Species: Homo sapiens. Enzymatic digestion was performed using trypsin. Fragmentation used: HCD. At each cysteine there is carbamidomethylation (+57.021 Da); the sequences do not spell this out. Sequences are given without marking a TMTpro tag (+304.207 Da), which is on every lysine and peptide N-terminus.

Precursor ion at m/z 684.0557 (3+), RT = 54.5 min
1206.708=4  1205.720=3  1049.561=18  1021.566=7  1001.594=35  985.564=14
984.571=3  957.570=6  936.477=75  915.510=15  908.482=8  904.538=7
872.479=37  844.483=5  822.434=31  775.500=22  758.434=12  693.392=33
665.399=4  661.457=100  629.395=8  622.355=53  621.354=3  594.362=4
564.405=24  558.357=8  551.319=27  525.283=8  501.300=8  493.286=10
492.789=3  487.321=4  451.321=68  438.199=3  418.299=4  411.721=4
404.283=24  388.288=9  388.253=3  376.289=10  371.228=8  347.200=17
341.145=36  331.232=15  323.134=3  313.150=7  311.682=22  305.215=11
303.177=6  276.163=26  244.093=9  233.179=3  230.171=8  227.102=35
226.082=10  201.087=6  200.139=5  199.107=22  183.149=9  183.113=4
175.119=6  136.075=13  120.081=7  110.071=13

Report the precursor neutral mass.
Mass (neutral) 2049.145 Da, computed as (m/z − 1.00728) × 3.

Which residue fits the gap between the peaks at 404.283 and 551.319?
The match is methionine (M) with oxidation: gap 147.036, residue mass 147.035.

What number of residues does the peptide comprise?
It contains 13 residues.

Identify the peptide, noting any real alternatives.
VM(+15.99)AAENIPENPLK, near certain, 99%

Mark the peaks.
451.321 y1, 564.405 y2, 661.457 y3, 331.232 y3²⁺, 775.500 y4, 388.253 y4²⁺, 904.538 y5, 1001.594 y6, 501.300 y6²⁺, 404.283 b1, 551.319 b2, 622.355 b3, 693.392 b4, 822.434 b5, 936.477 b6, 1049.561 b7, 984.571 y6-NH3, 492.789 y6-NH3²⁺, 487.321 b2-CH4SO, 558.357 b3-CH4SO, 629.395 b4-CH4SO, 758.434 b5-CH4SO, 872.479 b6-CH4SO, 985.564 b7-CH4SO, 376.289 a1, 594.362 a3, 665.399 a4, 908.482 a6, 1021.566 a7, 199.107 internal PE-CO, 201.087 internal AE, 226.082 internal EN-H2O, 227.102 internal PE, 244.093 internal EN, 323.134 internal PEN-H2O, 341.145 internal PEN, 438.199 internal PENP, 305.215 intact tag

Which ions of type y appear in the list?
y1, y2, y3, y4, y5 and y6.

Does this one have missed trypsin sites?
Count: 0.